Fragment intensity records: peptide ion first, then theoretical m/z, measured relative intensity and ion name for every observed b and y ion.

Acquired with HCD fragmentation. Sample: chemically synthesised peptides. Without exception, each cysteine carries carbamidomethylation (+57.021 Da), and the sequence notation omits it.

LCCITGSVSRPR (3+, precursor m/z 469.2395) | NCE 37
175.119 0.68 <y1>
272.172 0.32 <y2>
274.122 0.32 <b2>
351.206 0.11 <y6²⁺>
379.717 0.21 <y7²⁺>
430.241 0.77 <y8²⁺>
434.153 0.08 <b3>
486.783 0.51 <y9²⁺>
515.305 0.06 <y4>
566.798 1.00 <y10²⁺>
646.814 0.68 <y11²⁺>
701.405 0.05 <y6>
758.427 0.19 <y7>
859.474 0.40 <y8>
972.559 0.07 <y9>

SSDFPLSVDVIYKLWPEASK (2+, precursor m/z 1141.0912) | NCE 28
147.113 0.01 <y1>
234.145 0.06 <y2>
290.098 0.22 <b3>
305.182 0.10 <y3>
434.225 0.04 <y4>
437.167 0.09 <b4>
531.277 0.78 <y5>
534.219 0.09 <b5>
647.304 0.09 <b6>
717.357 0.30 <y6>
734.336 0.03 <b7>
817.943 0.07 <y14²⁺>
830.441 0.14 <y7>
833.404 0.05 <b8>
923.011 1.00 <y16²⁺>
948.431 0.06 <b9>
958.536 0.13 <y8>
996.546 0.36 <y17²⁺>
1047.499 0.07 <b10>
1054.059 0.08 <y18²⁺>
1097.575 0.01 <y19²⁺>
1121.599 0.20 <y9>
1160.583 0.07 <b11>
1234.683 0.16 <y10>
1323.647 0.01 <b12>
1333.751 0.12 <y11>
1448.778 0.22 <y12>
1547.847 0.08 <y13>
1564.826 0.08 <b14>
1634.879 0.09 <y14>
1750.905 0.08 <b15>
1845.016 0.06 <y16>

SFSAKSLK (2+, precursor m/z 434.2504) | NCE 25
147.113 0.21 <y1>
235.108 0.29 <b2>
260.197 0.03 <y2>
317.200 0.17 <y6²⁺>
322.140 0.05 <b3>
347.229 0.05 <y3>
390.734 0.15 <y7²⁺>
475.324 0.06 <y4>
546.361 0.12 <y5>
608.304 0.01 <b6>
633.393 1.00 <y6>
721.388 0.05 <b7>
780.461 0.03 <y7>

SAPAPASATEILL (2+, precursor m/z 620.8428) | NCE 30
132.102 0.67 <y1>
159.076 0.21 <b2>
245.186 1.00 <y2>
256.129 0.29 <b3>
327.166 0.23 <b4>
495.256 0.16 <b6>
582.288 0.07 <b7>
653.325 0.14 <b8>
883.416 0.45 <b10>
914.519 0.08 <y9>
996.500 0.36 <b11>

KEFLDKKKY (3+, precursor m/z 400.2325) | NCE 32
182.081 0.94 <y1>
283.687 1.00 <y4²⁺>
310.176 0.62 <y2>
405.213 0.31 <b3>
438.271 0.84 <y3>
471.276 0.50 <y7²⁺>
535.798 0.37 <y8²⁺>
566.366 0.38 <y4>
633.324 0.55 <b5>
681.393 0.58 <y5>
794.477 0.37 <y6>

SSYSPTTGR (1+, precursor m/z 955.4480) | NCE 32
175.119 0.92 <y1>
232.140 0.37 <y2>
333.188 0.38 <y3>
425.167 0.57 <b4>
531.289 1.00 <y5>
781.384 0.46 <y7>

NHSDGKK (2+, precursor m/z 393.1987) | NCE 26
147.113 0.71 <y1>
252.109 1.00 <b2>
275.208 0.05 <y2>
320.146 0.04 <b6²⁺>
332.229 0.30 <y3>
336.177 0.57 <y6²⁺>
339.141 0.09 <b3>
447.256 0.10 <y4>
454.168 0.23 <b4>
511.190 0.12 <b5>
534.288 1.00 <y5>
639.284 0.29 <b6>
671.347 0.05 <y6>

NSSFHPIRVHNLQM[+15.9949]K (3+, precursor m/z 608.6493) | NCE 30
147.113 0.11 <y1>
202.082 0.29 <b2>
289.114 0.07 <b3>
294.148 0.10 <y2>
521.285 0.05 <y8²⁺>
535.291 0.02 <y4>
573.242 0.18 <b5>
626.353 1.00 <y10²⁺>
645.329 0.06 <b11²⁺>
649.334 0.07 <y5>
694.883 0.40 <y11²⁺>
701.871 0.05 <b12²⁺>
765.900 0.14 <b13²⁺>
768.417 0.14 <y12²⁺>
811.933 0.34 <y13²⁺>
839.418 0.03 <b14²⁺>
855.449 0.10 <y14²⁺>
885.461 0.02 <y7>
1251.699 0.06 <y10>